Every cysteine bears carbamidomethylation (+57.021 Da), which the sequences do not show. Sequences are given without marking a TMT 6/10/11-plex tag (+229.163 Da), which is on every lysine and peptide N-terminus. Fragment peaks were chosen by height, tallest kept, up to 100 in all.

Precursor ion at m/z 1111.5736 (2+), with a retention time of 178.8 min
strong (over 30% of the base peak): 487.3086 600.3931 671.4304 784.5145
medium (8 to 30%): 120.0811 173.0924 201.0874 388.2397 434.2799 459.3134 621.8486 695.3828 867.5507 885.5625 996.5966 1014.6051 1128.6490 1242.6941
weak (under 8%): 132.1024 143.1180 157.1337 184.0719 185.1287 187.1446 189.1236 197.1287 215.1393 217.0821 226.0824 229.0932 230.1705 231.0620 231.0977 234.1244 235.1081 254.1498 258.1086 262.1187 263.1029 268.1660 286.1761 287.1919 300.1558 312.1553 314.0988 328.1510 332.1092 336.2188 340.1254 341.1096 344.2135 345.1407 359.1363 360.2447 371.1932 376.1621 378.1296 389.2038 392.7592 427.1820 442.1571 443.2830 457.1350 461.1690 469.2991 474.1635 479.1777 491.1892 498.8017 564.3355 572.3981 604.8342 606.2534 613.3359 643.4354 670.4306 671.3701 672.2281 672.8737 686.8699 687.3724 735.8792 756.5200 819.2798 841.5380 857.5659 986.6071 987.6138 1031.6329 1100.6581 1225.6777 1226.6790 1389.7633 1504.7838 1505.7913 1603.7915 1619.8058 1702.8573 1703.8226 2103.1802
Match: GTVLALTENNFDDTIAEGI, almost certain, 99%
Theoretical neutral mass: 2221.1317 Da; Explained intensity: 82%; Bonds covered: 16 of 18; Protein's organism: Homo sapiens; Measured neutral mass: 2221.133 Da; Cleavage: one end was not made by the enzyme; Order not shown by the fragments: T14-I15, A16-E17
Labelled peaks: 671.4304 b5 | 784.5145 b6 | 600.3931 b4 | 487.3086 b3 | 885.5625 b7 | 1014.6051 b8 | 388.2397 b2 | 201.0874 internal AE | 1242.6941 b10 | 1128.6490 b9 | 459.3134 a3 | 867.5507 b7-H2O | 120.0811 imm(F) | 173.0924 internal AE-CO | 996.5966 b8-H2O | 189.1236 y2 | 332.1092 internal DDT | 314.0988 internal DDT-H2O | 756.5200 a6 | 217.0821 internal DT | 229.0932 internal NN | 643.4354 a5 | 572.3981 a4 | 185.1287 internal LA | 231.0977 internal TE | 132.1024 y1 | 230.1705 cleaved tag | 187.1446 internal LT-CO | 258.1086 internal AEG | 300.1558 y3-H2O | 262.1187 internal NF | 287.1919 b1 | 360.2447 a2 | 345.1407 internal TEN | 263.1029 internal FD | 1505.7913 b12 iso1 | 1619.8058 b13 | 234.1244 internal NF-CO | 371.1932 y4-H2O | 215.1393 internal LT | 378.1296 internal FDD | 268.1660 internal ALT-H2O | 1504.7838 b12 | 1389.7633 b11 | 857.5659 a7 | 235.1081 internal FD-CO | 479.1777 internal FDDT | 376.1621 internal NNF | 197.1287 internal LT-H2O | 469.2991 b3-H2O | 1702.8573 b14-H2O | 1703.8226 b14-NH3 | 231.0620 internal DD | 157.1337 internal LA-CO | 389.2038 y4 | 491.1892 internal NNFD | 986.6071 a8 | 1100.6581 a9 | 286.1761 internal ALT

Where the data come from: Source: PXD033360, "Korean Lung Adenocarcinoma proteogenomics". The material is from Homo sapiens. Sample conditions: material: lung tissue; clinical group: never-smoker lung adenocarcinoma without EGFR or ALK alteration; extract: tryptic peptides, high-pH reversed-phase fraction, global proteome; fraction: 5. The proteins had been digested by trypsin. MS/MS on Q Exactive, fragmentation by HCD.